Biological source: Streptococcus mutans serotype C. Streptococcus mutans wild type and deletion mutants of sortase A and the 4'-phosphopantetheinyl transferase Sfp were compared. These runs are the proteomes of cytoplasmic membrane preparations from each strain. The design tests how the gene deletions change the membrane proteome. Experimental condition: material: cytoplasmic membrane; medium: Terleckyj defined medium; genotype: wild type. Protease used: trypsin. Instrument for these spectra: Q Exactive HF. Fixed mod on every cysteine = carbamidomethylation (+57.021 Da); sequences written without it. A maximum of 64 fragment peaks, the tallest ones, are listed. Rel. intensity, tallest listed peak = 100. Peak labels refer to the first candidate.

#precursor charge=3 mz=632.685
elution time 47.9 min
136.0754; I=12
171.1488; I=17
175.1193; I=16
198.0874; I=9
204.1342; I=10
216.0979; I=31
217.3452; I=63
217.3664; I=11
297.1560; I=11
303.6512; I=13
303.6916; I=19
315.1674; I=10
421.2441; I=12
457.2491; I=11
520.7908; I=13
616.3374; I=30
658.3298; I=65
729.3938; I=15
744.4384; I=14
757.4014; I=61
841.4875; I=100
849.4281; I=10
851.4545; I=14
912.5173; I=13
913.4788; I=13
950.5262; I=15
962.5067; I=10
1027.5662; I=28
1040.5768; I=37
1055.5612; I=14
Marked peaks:
y_1 175.1193
internal GAAP 297.1560
y_7^2 421.2441
b_9^2 457.2491
y_10^2 520.7908
y_5 616.3374
b_6 658.3298
y_6 744.4384
b_7 757.4014
y_7 841.4875
y_8 912.5173
b_9 913.4788
a_11 1027.5662
y_10 1040.5768
b_11 1055.5612
Leading candidate: RMELGAVVGAAPKENVVR - 0.99
Mods: none
Molecular formula: C81H142N26O24S
Calculated monoisotopic mass: 1895.0411 Da
Share of listed intensity explained: 63%
Protein's organism: Streptococcus mutans
Neutral mass: 1895.033 Da